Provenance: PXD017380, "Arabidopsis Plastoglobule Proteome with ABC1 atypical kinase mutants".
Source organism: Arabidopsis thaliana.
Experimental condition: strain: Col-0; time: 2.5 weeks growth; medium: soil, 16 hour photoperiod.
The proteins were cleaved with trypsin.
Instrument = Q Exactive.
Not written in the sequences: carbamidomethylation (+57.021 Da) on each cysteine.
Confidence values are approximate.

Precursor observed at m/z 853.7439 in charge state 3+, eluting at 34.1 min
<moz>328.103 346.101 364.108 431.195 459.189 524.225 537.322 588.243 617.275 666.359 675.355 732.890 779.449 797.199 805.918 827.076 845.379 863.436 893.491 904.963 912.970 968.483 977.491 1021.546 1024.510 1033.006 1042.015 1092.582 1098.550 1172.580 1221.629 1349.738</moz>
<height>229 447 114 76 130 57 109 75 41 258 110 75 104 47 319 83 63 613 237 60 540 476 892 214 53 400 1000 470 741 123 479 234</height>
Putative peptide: ESM(+15.99)LEEVDFNKEAQNIESFKR (99%)
Modified residues: oxidation on M3
Monoisotopic mass: 2558.1959 Da
Bond coverage: 14 of 20
Neutral mass: 2558.210 Da
Order not fixed by the main ion series: E1-M3, F9-N10, S18-R21
Identified fragments: 537.322 y4, 666.359 y5, 779.449 y6, 893.491 y7, 1021.546 y8, 1092.582 y9, 1221.629 y10, 1349.738 y11, 675.355 y11^2+, 805.918 y13^2+, 863.436 y14^2+, 912.970 y15^2+, 977.491 y16^2+, 1042.015 y17^2+, 1098.550 y18^2+, 968.483 y16-H2O^2+, 1033.006 y17-H2O^2+, 459.189 b4-H2O, 588.243 b5-H2O